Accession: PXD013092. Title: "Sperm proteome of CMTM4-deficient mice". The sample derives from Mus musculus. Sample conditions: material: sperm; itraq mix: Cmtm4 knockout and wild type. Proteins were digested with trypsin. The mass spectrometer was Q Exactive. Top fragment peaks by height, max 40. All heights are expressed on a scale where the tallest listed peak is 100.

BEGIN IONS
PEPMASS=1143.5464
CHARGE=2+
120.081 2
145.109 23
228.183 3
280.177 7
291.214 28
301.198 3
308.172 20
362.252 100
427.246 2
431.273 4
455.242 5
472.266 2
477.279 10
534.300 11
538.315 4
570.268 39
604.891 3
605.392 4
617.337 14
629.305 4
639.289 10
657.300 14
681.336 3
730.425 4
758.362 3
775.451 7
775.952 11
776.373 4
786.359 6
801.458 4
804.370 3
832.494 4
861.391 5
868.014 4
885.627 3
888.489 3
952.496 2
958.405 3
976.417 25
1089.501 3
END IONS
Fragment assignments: y(2) at 362.252, b(3) at 570.268, y(1) at 291.214, b(7) at 976.417, whole tag at 145.109, b(1) at 308.172, b(4) at 657.300, y(5)-CH4SO at 617.337, y(4) at 534.300, b(4)-H2O at 639.289, y(3) at 477.279, a(1) at 280.177, b(5)-H2O at 786.359, b(6) at 861.391, b(2) at 455.242, y(7)-CH4SO at 801.458, a(5) at 776.373, y(6)-CH4SO at 730.425, a(4) at 629.305, y(5) at 681.336, b(8) at 1089.501, y(8)-CH4SO at 888.489, b(5) at 804.370, b(7)-H2O at 958.405, imm. F at 120.081, y(8) at 952.496, a(2) at 427.246
Sequence: (+144.10)-YFDSFGDLSSASAIM(+15.99)GN(+0.98)AK(+144.10), firm, 99%
Formula: C95[13C]6H152N22[15N]2O34S
Calculated monoisotopic mass: 2285.0765 Da
Share of listed intensity explained: 87%
Measured neutral mass: 2285.078 Da